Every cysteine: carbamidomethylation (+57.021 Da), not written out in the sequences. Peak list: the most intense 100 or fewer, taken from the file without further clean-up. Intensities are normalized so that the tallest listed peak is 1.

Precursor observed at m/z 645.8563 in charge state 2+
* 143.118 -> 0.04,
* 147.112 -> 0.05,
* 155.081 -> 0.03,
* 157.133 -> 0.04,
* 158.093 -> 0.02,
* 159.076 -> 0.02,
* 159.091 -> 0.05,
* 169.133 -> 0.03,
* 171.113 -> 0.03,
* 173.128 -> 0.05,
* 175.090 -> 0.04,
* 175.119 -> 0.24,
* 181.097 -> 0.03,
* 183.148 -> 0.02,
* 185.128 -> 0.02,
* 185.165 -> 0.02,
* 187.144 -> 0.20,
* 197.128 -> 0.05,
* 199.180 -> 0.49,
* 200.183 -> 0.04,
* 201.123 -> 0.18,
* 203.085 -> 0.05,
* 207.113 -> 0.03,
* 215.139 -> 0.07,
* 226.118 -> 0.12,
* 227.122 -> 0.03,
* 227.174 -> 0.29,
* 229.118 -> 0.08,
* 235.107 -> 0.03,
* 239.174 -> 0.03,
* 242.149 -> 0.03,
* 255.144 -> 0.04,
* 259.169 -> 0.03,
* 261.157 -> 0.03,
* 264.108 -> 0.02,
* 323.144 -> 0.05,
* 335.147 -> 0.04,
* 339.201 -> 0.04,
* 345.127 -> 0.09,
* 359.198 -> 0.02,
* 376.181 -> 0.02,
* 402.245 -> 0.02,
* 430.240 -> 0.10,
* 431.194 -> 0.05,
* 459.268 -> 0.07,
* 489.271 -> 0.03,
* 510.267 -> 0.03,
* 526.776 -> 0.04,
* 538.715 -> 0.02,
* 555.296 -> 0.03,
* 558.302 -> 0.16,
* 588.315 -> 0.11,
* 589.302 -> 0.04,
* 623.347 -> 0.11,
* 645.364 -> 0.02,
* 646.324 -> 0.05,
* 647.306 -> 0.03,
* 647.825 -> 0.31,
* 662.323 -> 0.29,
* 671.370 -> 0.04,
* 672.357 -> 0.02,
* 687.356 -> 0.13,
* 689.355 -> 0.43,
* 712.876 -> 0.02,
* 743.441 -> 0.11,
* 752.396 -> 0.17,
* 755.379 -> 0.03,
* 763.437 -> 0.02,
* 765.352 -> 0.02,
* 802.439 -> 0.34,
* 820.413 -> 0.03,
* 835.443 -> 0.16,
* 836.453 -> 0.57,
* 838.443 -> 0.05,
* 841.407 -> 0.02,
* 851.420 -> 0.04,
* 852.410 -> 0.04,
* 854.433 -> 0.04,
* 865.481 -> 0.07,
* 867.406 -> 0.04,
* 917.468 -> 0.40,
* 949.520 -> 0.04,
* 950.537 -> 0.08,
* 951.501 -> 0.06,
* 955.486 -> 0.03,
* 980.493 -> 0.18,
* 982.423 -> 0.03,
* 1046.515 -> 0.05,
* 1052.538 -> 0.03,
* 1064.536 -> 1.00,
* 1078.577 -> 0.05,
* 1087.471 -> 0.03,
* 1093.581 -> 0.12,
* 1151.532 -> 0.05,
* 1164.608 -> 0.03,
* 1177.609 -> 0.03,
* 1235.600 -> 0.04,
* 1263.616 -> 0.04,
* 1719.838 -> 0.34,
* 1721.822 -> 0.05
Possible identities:
#1 IIFDITEGNLR (99%)
Modifications: none; Chemical formula: C58H95N15O18; Monoisotopic mass: 1289.6980 Da; Precursor mass error: +0.1 ppm; Intensity explained: 38%; Cleavages seen: 9 of 10; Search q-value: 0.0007; Protein: Fibulin-1 (FBLN1, P23142); Location: 632-642; Neutral mass: 1289.698 Da; Peptide ends: one end was not made by the enzyme; Order taken from the database: N9-L10
Annotated peaks:
158.093  y1-17
175.119  y1
199.180  a2
200.183  a2 isotope
227.174  b2
402.245  y3
459.268  y4
489.271  b4
588.315  y5
689.355  y6
802.439  y7
917.468  y8
1046.515  y9-18
1064.536  y9
1177.609  y10

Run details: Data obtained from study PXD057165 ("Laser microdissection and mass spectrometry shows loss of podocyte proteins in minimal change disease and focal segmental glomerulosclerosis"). This one is from Homo sapiens. The sample: material: kidney glomeruli (laser-microdissected, FFPE biopsy); clinical group: membranous nephropathy. The sample was digested using trypsin. Spectrometer: Q Exactive.